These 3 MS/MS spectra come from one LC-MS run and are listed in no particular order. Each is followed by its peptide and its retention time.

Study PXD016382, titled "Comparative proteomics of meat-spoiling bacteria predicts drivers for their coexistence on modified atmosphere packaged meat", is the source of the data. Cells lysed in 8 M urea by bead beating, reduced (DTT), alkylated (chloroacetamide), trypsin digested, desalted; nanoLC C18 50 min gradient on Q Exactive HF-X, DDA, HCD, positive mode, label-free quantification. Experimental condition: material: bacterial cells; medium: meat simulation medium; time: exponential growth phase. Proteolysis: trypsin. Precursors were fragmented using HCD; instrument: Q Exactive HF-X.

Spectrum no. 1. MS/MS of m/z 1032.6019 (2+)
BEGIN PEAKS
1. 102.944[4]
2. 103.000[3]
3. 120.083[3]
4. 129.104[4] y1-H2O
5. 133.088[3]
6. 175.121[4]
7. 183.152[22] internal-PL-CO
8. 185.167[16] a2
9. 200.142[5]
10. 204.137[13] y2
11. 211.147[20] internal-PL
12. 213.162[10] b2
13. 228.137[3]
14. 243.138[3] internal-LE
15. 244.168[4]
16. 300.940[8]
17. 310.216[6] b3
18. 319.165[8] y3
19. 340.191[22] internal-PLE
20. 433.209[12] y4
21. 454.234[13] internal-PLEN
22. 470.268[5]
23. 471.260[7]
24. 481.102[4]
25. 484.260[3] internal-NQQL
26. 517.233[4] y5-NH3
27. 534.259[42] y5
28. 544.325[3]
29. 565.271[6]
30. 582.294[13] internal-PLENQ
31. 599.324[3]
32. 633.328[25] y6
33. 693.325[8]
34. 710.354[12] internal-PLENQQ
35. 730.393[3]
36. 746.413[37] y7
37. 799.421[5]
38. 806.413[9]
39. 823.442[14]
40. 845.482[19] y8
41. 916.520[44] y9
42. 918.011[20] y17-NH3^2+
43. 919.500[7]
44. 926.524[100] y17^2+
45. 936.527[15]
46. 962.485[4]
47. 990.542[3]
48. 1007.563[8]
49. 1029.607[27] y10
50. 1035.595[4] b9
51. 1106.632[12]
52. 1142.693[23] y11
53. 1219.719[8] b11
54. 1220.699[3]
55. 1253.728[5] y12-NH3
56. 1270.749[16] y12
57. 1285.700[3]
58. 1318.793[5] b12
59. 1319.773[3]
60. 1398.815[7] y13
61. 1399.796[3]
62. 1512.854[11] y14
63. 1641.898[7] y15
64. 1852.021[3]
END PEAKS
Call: LVPLENQQLIAVLVTNDGK, 0.99
tR = 61.5 min

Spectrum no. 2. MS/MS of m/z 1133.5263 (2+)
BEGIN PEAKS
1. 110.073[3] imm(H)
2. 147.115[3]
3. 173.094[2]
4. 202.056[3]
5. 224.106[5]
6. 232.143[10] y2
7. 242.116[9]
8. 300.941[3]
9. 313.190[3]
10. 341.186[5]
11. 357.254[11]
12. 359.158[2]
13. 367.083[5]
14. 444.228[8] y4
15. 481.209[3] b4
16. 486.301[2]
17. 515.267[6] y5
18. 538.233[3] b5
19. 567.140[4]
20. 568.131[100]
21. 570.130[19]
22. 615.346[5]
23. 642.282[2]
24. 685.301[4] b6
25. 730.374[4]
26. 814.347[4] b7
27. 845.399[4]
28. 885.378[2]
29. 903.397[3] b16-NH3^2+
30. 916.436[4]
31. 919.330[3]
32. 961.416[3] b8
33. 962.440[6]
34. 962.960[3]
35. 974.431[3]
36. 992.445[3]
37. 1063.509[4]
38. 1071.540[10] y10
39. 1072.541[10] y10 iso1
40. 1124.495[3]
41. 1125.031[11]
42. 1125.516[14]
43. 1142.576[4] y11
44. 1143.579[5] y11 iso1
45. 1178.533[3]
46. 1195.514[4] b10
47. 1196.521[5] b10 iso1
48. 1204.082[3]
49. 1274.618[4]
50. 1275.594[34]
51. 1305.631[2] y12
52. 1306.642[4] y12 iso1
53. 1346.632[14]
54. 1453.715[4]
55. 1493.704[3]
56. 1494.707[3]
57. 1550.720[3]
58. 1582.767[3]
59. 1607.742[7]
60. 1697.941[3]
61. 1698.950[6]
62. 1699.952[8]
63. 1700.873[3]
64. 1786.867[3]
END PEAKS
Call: EVDHGFEFYAPQTMVAPDGR, 0.98
tR = 51.9 min

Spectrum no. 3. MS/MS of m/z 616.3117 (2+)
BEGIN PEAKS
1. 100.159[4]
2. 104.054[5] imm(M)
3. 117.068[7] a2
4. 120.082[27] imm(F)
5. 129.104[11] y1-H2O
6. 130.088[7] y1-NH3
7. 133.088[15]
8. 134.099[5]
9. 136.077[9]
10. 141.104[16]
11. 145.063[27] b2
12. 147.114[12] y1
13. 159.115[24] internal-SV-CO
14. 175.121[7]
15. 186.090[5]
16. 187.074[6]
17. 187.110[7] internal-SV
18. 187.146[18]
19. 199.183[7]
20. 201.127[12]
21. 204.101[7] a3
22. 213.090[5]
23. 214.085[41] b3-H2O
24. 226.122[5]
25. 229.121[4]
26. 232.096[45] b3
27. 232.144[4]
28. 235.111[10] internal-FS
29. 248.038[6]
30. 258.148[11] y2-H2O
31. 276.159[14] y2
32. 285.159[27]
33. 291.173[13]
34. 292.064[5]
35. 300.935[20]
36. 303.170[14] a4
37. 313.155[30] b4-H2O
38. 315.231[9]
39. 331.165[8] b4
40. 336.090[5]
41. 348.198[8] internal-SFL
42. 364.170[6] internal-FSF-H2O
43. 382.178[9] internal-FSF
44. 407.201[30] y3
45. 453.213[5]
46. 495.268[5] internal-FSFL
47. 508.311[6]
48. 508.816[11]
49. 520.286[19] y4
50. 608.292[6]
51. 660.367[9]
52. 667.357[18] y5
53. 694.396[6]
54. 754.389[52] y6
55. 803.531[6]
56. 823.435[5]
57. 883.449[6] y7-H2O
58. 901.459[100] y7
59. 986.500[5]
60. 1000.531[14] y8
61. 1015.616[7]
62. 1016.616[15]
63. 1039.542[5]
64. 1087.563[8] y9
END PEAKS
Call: SGSVFSFLMEK, 0.99
tR = 60.0 min